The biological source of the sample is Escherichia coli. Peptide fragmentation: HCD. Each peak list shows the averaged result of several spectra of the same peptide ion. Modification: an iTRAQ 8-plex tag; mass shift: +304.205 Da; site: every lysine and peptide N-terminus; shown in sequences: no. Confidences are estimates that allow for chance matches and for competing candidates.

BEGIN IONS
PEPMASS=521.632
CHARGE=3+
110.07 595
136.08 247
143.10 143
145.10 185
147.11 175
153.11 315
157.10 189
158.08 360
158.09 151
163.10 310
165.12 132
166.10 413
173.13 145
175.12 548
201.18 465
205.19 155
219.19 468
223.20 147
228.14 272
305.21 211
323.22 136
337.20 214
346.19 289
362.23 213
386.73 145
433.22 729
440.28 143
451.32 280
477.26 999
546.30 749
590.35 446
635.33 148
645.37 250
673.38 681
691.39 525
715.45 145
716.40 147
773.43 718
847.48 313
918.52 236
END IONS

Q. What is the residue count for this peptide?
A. Its length is 13 residues.

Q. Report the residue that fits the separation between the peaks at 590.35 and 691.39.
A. They sit 101.04 apart, and that matches threonine (T) (residue mass 101.05).

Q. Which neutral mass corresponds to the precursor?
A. 1561.874 Da. Working: subtract the proton mass 1.00728 from the m/z, then multiply by 3.

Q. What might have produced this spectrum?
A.
  GDLTVGAVLSGNR 0.99

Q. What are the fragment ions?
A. 175.12 (y1); 346.19 (y3); 433.22 (y4); 546.30 (y5); 645.37 (y6); 716.40 (y7); 773.43 (y8); 362.23 (b1); 477.26 (b2); 590.35 (b3); 691.39 (b4); 847.48 (b6); 918.52 (b7); 158.09 (y1-NH3); 673.38 (b4-H2O); 157.10 (internal VG); 228.14 (internal VGA); 305.21 (whole tag)

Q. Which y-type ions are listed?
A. y1, y3, y4, y5, y6, y7 and y8.

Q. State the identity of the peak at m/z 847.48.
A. m/z 847.48: b6, the first 6 residues (GDLTVG), charge 1+.

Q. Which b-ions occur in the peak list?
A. b1, b2, b3, b4, b6 and b7.